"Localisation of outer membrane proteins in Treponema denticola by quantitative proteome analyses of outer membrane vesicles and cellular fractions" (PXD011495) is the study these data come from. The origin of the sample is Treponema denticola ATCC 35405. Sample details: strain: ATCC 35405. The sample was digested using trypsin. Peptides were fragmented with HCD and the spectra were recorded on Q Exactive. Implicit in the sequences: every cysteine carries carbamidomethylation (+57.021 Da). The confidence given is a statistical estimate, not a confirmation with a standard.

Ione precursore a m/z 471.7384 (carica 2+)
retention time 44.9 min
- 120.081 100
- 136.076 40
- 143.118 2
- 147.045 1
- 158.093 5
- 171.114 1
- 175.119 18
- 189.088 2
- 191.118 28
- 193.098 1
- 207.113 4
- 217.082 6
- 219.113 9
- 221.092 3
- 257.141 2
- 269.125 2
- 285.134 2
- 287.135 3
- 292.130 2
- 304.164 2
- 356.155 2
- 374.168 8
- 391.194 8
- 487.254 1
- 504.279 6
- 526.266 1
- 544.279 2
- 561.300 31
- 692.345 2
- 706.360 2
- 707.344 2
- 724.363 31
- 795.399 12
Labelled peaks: 120.081 is immonium F | 136.076 is immonium Y | 561.300 is y5 | 724.363 is y6 | 191.118 is a2 | 175.119 is y1 | 795.399 is y7 | 219.113 is b2 | 391.194 is y3 | 374.168 is y3-NH3 | 504.279 is y4 | 217.082 is SE internal | 158.093 is y1-NH3 | 221.092 is YG internal | 287.135 is y2-NH3 | 189.088 is SE-CO internal | 292.130 is AYG internal | 304.164 is y2 | 707.344 is y6-NH3 | 143.118 is GI-CO internal | 171.114 is GI internal | 487.254 is y4-NH3 | 193.098 is YG-CO internal
Putative IDs: {"FAYGISER": "99%"}
Molecular formula: C43H63N11O13
Theoretical neutral mass: 941.4607 Da
Share of listed intensity explained: 94%
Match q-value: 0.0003
Protein's organism: Treponema denticola
Precursor neutral mass: 941.462 Da